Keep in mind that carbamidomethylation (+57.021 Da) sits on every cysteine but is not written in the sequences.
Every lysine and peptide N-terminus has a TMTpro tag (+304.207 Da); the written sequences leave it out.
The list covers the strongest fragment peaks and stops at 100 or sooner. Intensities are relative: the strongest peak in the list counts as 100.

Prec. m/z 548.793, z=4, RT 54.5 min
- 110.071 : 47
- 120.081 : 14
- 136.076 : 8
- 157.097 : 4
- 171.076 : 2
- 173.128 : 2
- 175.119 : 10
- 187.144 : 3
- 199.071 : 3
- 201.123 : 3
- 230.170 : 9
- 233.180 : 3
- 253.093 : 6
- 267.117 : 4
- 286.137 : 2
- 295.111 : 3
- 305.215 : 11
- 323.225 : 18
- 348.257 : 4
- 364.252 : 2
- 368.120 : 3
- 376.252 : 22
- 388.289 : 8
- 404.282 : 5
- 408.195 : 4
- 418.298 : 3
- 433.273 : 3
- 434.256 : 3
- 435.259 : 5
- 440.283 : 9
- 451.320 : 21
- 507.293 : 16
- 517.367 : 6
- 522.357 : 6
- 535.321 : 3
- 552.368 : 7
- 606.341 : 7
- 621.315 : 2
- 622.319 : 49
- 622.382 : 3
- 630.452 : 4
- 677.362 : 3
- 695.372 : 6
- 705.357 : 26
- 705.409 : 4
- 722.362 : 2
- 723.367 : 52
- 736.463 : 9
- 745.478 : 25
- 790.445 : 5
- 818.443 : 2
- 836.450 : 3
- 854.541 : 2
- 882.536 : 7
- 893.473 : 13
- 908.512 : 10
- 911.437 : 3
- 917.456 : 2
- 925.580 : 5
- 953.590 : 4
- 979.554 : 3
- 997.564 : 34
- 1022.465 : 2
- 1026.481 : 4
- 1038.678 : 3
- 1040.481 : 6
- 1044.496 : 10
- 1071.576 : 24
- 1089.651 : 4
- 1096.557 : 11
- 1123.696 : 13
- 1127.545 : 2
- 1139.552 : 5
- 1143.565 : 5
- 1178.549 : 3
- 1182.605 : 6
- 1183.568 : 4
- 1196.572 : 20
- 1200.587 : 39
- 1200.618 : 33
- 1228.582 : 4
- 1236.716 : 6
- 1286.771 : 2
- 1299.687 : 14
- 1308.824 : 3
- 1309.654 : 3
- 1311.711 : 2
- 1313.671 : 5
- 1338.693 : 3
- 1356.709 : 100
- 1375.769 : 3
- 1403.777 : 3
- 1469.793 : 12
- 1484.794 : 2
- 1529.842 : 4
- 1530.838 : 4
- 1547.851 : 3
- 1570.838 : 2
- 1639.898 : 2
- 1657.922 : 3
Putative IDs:
1. AMDTLGVEYGDKER - secure
PTMs: only the fixed ones | Monoisotopic mass: 2191.1440 Da | Taxon: Rattus norvegicus | Observed mass: 2191.143 Da
Fragment assignments: {"Y immonium": 136.076, "int(GV)": 157.097, "y1": 175.119, "tag ion": 305.215, "a1": 348.257, "b1": 376.252, "b2": 507.293, "b3": 622.319, "a4": 695.372, "b4-H2O": 705.357, "b4": 723.367, "y3": 736.463, "b5-H2O": 818.443, "b5": 836.450, "b6": 893.473, "y5": 908.512, "y6": 1071.576, "y7-H2O": 1182.605, "y7": 1200.618, "y8": 1299.687, "y9-H2O": 1338.693, "y9": 1356.709, "y10": 1469.793, "y11": 1570.838}

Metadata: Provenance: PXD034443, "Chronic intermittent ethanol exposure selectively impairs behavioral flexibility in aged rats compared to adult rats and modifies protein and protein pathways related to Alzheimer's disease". Species of origin: Rattus norvegicus. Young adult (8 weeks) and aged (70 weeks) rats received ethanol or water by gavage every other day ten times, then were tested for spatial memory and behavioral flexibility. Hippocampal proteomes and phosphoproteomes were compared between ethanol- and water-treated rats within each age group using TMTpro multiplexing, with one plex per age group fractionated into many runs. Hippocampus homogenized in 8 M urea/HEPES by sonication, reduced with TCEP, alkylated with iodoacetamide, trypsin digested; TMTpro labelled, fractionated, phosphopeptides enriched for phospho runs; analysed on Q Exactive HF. Enzyme used for proteolysis: trypsin. The instrument in this experiment was Q Exactive HF.